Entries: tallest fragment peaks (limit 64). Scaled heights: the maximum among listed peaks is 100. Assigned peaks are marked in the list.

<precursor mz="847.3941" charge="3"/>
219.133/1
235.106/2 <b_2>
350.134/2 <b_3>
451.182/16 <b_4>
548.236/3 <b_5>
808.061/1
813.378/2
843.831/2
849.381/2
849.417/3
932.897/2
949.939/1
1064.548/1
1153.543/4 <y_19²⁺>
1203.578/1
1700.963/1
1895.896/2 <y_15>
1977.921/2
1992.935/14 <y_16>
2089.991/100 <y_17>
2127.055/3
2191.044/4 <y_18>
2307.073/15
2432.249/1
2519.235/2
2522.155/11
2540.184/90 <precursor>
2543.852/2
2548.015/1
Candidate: SFDTPPPPMDEK[+86.0368]HNYYTSISK (prob. 0.30) or other (prob. 0.70)
Precursor neutral mass: 2539.160 Da

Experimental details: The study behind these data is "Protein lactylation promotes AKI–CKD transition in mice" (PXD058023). The sample comes from Mus musculus. The study asks whether protein lactylation drives the transition from acute kidney injury to chronic kidney disease in mice. Severe and moderate ischemic AKI models (35 or 25 min bilateral renal ischemia) were compared, and the lactylome of kidney tissue was profiled over time after injury. The sample: material: kidney. The digesting enzyme was trypsin. MS instrument: timsTOF Pro. The software merged each recognised isotope cluster into one peak at charge 1.